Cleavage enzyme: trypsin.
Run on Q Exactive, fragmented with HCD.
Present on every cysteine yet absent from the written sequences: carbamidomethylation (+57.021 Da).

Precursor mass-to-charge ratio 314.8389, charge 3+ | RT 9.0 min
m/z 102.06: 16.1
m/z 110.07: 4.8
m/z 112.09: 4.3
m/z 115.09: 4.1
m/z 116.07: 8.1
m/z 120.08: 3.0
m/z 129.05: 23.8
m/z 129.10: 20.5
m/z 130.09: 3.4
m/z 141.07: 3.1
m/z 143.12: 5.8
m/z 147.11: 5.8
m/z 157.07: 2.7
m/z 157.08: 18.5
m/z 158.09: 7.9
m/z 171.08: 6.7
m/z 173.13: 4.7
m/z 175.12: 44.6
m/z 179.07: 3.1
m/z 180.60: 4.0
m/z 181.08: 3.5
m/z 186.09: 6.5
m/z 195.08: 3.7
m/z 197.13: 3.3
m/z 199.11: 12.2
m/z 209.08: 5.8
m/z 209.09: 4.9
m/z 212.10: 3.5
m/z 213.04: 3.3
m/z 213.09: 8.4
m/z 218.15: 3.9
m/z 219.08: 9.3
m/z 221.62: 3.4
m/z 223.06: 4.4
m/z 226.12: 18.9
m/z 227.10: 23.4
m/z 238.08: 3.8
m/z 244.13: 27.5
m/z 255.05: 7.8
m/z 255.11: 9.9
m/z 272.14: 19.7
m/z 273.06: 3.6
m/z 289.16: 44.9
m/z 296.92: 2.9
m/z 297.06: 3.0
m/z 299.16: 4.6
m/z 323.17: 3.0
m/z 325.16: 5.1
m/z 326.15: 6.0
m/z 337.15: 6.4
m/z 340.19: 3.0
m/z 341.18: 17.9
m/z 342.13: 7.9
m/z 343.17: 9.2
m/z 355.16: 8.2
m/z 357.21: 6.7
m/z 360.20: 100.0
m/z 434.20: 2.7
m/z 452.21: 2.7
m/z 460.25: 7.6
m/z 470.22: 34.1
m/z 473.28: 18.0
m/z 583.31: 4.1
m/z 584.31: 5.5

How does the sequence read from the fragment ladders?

The neutral mass of the precursor (m/z 314.8389, 3+) is 941.495 Da.

From the C-terminus, the y series, with water plus one proton (19.018) as its origin:
y1 175.12: +156.10 = R
y2 289.16: +114.04 = N
y3 360.20: +71.04 = A
y4 473.28: +113.08 = L/I
Difference between MH+ and the last y ion: 469.22 = a gap, not read here

b-ion series, N-terminus onward, starting at 1.007 (a proton):
b2 244.13: +243.12 = a gap that could be D + K, or R + S
b3 341.18: +97.05 = P
b4 470.22: +129.04 = E
b5 583.31: +113.09 = L/I
From the final b ion to the whole peptide (MH+ minus water): 341.18 = a gap, not read here

From these steps alone: <243.12>PELANR. Any L could be I.

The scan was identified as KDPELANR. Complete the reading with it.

Gap 243.12 -> KD (243.122)
The peptide's calculated mass is 941.493 Da.

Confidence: 0.99
Peak labels:
360.20	y3
289.16	y2
175.12	y1
470.22	b4
244.13	b2
227.10	b2-NH3
272.14	y2-NH3
226.12	b2-H2O
473.28	y4
341.18	b3
102.06	imm(E)
343.17	y3-NH3
213.09	internal-DP
158.09	y1-NH3
342.13	internal-DPE
186.09	internal-AN
584.31	y5-H2O
112.09	imm(R-NH3)
583.31	b5
180.60	y3^2
323.17	b3-H2O
340.19	internal-PEL
452.21	b4-H2O